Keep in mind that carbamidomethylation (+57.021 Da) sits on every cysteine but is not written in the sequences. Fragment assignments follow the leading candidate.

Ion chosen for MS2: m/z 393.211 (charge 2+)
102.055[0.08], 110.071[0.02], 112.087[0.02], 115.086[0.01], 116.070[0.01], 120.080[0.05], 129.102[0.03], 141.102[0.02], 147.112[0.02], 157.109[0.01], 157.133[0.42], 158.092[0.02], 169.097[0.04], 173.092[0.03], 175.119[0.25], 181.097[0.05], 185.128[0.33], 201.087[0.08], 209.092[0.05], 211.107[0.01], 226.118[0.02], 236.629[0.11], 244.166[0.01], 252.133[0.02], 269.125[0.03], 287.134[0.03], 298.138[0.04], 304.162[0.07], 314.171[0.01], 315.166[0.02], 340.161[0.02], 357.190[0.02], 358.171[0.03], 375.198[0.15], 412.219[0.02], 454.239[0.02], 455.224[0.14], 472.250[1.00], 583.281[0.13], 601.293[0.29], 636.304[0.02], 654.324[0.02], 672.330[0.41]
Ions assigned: 472.250: y4, 157.133: a2, 672.330: y6, 185.128: b2, 601.293: y5, 175.119: y1, 375.198: y3, 455.224: y4-NH3, 583.281: y5-H2O, 236.629: y4++, 102.055: immonium E, 201.087: internal AE, 304.162: y2, 298.138: internal AEP, 169.097: internal PA, 173.092: internal AE-CO, 358.171: y3-NH3, 287.134: y2-NH3, 158.092: y1-NH3, 141.102: internal PA-CO, 357.190: y3-H2O, 654.324: y6-H2O, 454.239: y4-H2O, 112.087: immonium R-NH3, 314.171: b3, 157.109: y1-H2O
Candidate: LAEPAER, probability 0.99
Molecular formula: C33H56N10O12
Theoretical neutral mass: 784.4079 Da
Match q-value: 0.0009
Precursor neutral mass: 784.407 Da
Order not fixed by the main ion series: none

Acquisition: The sample: material: cells. The digesting enzyme was trypsin. MS instrument: Orbitrap Fusion Lumos.